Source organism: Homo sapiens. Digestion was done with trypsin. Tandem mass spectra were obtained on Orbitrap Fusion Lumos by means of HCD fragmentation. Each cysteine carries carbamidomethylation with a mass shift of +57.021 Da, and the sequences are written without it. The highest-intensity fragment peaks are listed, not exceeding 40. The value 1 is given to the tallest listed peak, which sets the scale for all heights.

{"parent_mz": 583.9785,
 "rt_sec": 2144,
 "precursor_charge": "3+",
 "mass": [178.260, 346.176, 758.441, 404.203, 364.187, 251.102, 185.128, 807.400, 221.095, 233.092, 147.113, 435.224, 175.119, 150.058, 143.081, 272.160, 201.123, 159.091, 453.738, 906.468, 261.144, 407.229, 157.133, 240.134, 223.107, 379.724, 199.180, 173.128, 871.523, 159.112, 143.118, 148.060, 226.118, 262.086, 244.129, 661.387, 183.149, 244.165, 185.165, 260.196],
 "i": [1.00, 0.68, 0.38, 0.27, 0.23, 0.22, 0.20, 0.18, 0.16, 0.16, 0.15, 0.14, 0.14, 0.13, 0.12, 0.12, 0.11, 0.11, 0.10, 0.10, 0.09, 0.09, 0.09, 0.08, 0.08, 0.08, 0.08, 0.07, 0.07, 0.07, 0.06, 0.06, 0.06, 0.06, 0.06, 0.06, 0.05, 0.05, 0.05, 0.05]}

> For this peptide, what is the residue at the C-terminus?
Lysine, written K.

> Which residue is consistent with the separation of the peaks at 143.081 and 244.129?
A residue mass of 101.048, that of threonine (T), matches the observed gap of 101.048.

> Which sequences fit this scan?
AATCFAEKLPSSNLLK - 99%

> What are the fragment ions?
147.113 = y1, 260.196 = y2, 244.165 = y4²⁺, 661.387 = y6, 758.441 = y7, 379.724 = y7²⁺, 871.523 = y8, 143.081 = b2, 244.129 = b3, 226.118 = b3-H2O

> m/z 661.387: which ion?
You are looking at y6 at m/z 661.387, which corresponds to the last 6 residues (SSNLLK), charge 1+.

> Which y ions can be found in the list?
y1, y2, y4, y6, y7 and y8.